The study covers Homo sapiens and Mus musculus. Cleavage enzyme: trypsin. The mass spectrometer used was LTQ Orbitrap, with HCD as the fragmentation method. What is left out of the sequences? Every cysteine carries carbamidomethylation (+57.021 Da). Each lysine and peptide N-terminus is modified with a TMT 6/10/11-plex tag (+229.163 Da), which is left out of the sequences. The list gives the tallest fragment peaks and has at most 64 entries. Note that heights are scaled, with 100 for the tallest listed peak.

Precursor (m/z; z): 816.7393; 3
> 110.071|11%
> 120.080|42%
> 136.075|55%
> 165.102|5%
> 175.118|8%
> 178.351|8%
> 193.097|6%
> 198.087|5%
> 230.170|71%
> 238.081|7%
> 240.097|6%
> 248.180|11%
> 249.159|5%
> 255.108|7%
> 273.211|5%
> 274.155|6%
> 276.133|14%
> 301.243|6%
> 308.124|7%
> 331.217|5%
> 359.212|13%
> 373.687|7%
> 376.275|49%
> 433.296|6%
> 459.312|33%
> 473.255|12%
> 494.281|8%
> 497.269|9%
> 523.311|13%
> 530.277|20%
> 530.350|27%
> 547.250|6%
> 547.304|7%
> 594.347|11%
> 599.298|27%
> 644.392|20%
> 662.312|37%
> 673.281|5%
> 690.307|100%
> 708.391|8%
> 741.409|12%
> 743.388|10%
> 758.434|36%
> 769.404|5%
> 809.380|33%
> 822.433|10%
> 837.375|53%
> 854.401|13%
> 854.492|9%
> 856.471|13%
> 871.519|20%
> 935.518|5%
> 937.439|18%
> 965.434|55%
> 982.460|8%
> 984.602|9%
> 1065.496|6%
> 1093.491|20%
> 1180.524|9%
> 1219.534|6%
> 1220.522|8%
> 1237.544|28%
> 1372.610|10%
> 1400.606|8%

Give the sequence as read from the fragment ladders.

Precursor (3+) at m/z 816.7393: neutral mass 2447.196 Da.

y ions in order from the C-terminus, measured from water plus a proton (19.018):
y1 376.275: +357.257 = K(+229.16)
y2 523.311: +147.036 = M(+15.99)
y3 594.347: +71.036 = A
y4 708.391: +114.044 = N
y5 822.433: +114.042 = N
y6 935.518: +113.085 = L/I
Subtracting the last y ion from MH+: 1512.69 = an unassigned stretch

b series | from N-terminus | start H+ (1.007):
b1 359.212: +358.205 = E with the terminal +229.16
b2 473.255: +114.043 = N
b3 530.277: +57.022 = G
b4 690.307: +160.030 = C(+57.02)
b5 837.375: +147.068 = F
b6 965.434: +128.059 = Q
b7 1093.491: +128.057 = Q
b8 1180.524: +87.033 = S
b9 1237.544: +57.020 = G
b10 1400.606: +163.062 = Y

From b 1400.606, y 935.518 and the neutral mass: 113.09 = L/I

Peptide matched to the spectrum: ENGCFQQSGYLLNNAM(+15.99)K, computed mass 2447.198 Da. The ladders do not distinguish L from I.

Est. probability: 99%
Annotation:
120.080	Imm-F
136.075	Imm-Y
230.170	intact tag
276.133	internal-FQ
308.124	internal-SGY
331.217	a1
359.212	b1
376.275	y1
459.312	y2-CH4SO
473.255	b2
523.311	y2
530.277	b3
530.350	y3-CH4SO
594.347	y3
644.392	y4-CH4SO
662.312	a4
673.281	b4-NH3
690.307	b4
708.391	y4
758.434	y5-CH4SO
809.380	a5
822.433	y5
837.375	b5
871.519	y6-CH4SO
935.518	y6
937.439	a6
965.434	b6
984.602	y7-CH4SO
1065.496	a7
1093.491	b7
1180.524	b8
1219.534	b9-H2O
1220.522	b9-NH3
1237.544	b9
1372.610	a10
1400.606	b10